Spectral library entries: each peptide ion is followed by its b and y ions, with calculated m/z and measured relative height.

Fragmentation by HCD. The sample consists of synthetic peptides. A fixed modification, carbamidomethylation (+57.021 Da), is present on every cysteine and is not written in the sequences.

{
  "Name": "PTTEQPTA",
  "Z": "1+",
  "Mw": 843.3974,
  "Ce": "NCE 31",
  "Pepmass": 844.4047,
  "peak_list": [[191.103,26,"y2"],[199.108,24,"b2"],[288.155,60,"y3"],[300.155,8,"b3"],[416.214,12,"y4"],[429.198,54,"b4"],[557.257,100,"b5"],[654.309,10,"b6"]]
}

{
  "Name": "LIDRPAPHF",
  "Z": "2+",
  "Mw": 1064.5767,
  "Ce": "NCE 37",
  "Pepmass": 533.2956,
  "peak_list": [[166.086,7,"y1"],[227.175,4,"b2"],[249.655,2,"b4++"],[298.182,2,"b5++"],[303.145,15,"y2"],[333.700,13,"b6++"],[342.202,2,"b3"],[362.698,4,"y6++"],[382.227,8,"b7++"],[400.198,10,"y3"],[450.756,6,"b8++"],[476.754,2,"y8++"],[498.303,11,"b4"],[568.288,3,"y5"],[595.356,4,"b5"],[666.393,100,"b6"],[724.389,4,"y6"],[763.446,15,"b7"],[839.416,21,"y7"],[900.505,3,"b8"],[952.500,10,"y8"]]
}

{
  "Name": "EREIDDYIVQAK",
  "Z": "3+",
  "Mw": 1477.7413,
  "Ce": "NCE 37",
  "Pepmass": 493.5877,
  "peak_list": [[147.113,10,"y1"],[218.150,33,"y2"],[279.684,1,"y5++"],[286.151,6,"b2"],[346.208,18,"y3"],[415.194,11,"b3"],[445.277,70,"y4"],[528.278,8,"b4"],[558.361,30,"y5"],[643.305,22,"b5"],[721.424,3,"y6"],[758.332,100,"b6"],[921.395,20,"b7"]]
}

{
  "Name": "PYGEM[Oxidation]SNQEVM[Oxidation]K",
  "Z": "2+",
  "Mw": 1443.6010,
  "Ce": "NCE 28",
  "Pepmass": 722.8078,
  "peak_list": [[147.113,32,"y1"],[261.123,100,"b2"],[294.148,92,"y2"],[318.145,31,"b3"],[393.217,43,"y3"],[447.187,49,"b4"],[499.718,4,"y8++"],[522.259,22,"y4"],[564.239,3,"y9++"],[592.750,10,"y10++"],[594.223,20,"b5"],[650.318,16,"y5"],[674.281,68,"y11++"],[681.255,7,"b6"],[764.361,16,"y6"],[795.298,10,"b7"],[851.393,34,"y7"],[923.356,13,"b8"],[998.428,28,"y8"],[1052.399,29,"b9"],[1127.471,9,"y9"],[1151.467,31,"b10"],[1184.492,83,"y10"],[1298.503,8,"b11"],[1347.556,15,"y11"]]
}

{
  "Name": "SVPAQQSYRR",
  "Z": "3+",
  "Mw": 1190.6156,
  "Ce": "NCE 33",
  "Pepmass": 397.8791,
  "peak_list": [[175.119,20,"y1"],[187.108,11,"b2"],[291.161,2,"y4++"],[355.198,3,"b4"],[419.220,17,"y6++"],[454.738,66,"y7++"],[503.265,100,"y8++"],[581.315,2,"y4"],[709.374,3,"y5"],[908.470,2,"y7"]]
}

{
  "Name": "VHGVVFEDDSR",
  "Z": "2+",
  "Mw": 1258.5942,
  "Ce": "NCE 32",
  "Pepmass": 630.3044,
  "peak_list": [[175.119,3,"y1"],[237.135,53,"b2"],[262.151,42,"y2"],[294.156,28,"b3"],[377.178,10,"y3"],[393.224,14,"b4"],[492.205,4,"y4"],[492.293,6,"b5"],[580.770,39,"y10++"],[621.247,4,"y5"],[768.316,19,"y6"],[867.384,30,"y7"],[966.453,14,"y8"],[998.458,3,"b9"],[1023.474,100,"y9"]]
}

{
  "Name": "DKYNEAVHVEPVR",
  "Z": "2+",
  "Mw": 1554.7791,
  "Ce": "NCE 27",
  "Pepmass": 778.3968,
  "peak_list": [[175.119,19,"y1"],[371.240,36,"y3"],[500.283,36,"y4"],[599.351,31,"y5"],[650.278,17,"b5"],[656.836,76,"y11++"],[720.883,51,"y12++"],[736.410,100,"y6"],[820.384,30,"b7"],[835.478,43,"y7"],[906.516,50,"y8"],[1035.558,18,"y9"],[1056.511,25,"b9"],[1149.601,50,"y10"],[1185.553,30,"b10"],[1312.664,43,"y11"]]
}

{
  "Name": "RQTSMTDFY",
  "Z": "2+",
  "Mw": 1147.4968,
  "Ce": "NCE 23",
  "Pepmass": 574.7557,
  "peak_list": [[182.081,45,"y1"],[285.167,2,"b2"],[302.647,1,"b5++"],[329.150,22,"y2"],[353.171,1,"b6++"],[386.215,3,"b3"],[410.685,10,"b7++"],[473.247,3,"b4"],[484.219,7,"b8++"],[545.224,1,"y4"],[604.287,16,"b5"],[705.335,13,"b6"],[820.362,100,"b7"],[967.430,68,"b8"]]
}

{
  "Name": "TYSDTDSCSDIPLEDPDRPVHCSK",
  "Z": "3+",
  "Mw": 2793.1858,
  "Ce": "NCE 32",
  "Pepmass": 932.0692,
  "peak_list": [[147.113,2,"y1"],[234.145,5,"y2"],[265.118,41,"b2"],[266.121,5,"y4++"],[352.150,10,"b3"],[394.175,20,"y3"],[442.232,7,"y7++"],[467.177,7,"b4"],[531.234,12,"y4"],[548.272,32,"y9++"],[568.225,3,"b5"],[605.785,5,"y10++"],[670.307,7,"y11++"],[726.849,5,"y12++"],[727.356,10,"y6"],[775.375,100,"y13++"],[831.917,29,"y14++"],[883.457,20,"y7"],[889.431,8,"y15++"],[932.947,49,"y16++"],[1012.962,15,"y17++"],[1056.478,22,"y18++"],[1095.536,66,"y9"],[1113.991,14,"y19++"],[1132.374,3,"b10"],[1164.515,15,"y20++"],[1210.563,10,"y10"],[1222.029,7,"y21++"],[1265.545,29,"y22++"],[1452.690,3,"y12"],[1549.743,42,"y13"],[1662.827,3,"y14"]]
}